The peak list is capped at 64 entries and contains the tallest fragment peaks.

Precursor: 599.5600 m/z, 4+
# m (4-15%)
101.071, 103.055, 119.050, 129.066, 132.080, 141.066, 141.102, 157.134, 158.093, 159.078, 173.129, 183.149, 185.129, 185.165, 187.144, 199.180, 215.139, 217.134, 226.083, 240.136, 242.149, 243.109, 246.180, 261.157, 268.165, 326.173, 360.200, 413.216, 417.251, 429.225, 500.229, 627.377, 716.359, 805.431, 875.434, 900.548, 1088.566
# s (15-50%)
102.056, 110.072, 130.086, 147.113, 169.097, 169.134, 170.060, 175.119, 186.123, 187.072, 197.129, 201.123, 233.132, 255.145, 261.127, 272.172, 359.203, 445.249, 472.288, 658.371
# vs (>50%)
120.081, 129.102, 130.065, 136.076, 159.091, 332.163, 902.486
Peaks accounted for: y1 (175.12), y2 (272.17), y3 (359.20), y4 (472.29), y5 (658.37), y6 (805.43), y7 (902.49), y8 (1088.57), b2 (261.13), b3 (332.16), b4 (445.25), y1-NH3 (158.09), y2-NH3 (255.15), b2-CH4SO (197.13), b3-CH4SO (268.17), a2 (233.13), a4 (417.25), int(IA-CO) (157.13), int(LS-CO) (173.13), int(IA) (185.13), int(GK) (186.12), int(LT-CO) (187.14), int(LS) (201.12), int(LT) (215.14), int(GGKW) (429.23), imm E (102.06), imm F (120.08), imm Y (136.08), imm W (159.09)
Suggested sequence: M(+15.99)IAILTENYGGKWPFWLSPR
Confidence in the match: 0.99
Chemical formula: C114H167N27O28S
Theoretical neutral mass: 2394.2195 Da
Precursor mass error: -3.6 ppm
Intensity explained: 60%
Residues whose order the peaks leave open: M1-I2, L5-K12

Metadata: The sample originates from Homo sapiens. Cells fractionated into secreted, cytoplasmic and nuclear fractions; proteins digested for bottom-up data-dependent LC-MS/MS on a Q Exactive Orbitrap; MaxQuant label-free quantification. The digesting enzyme was trypsin. Precursor fragmentation: HCD.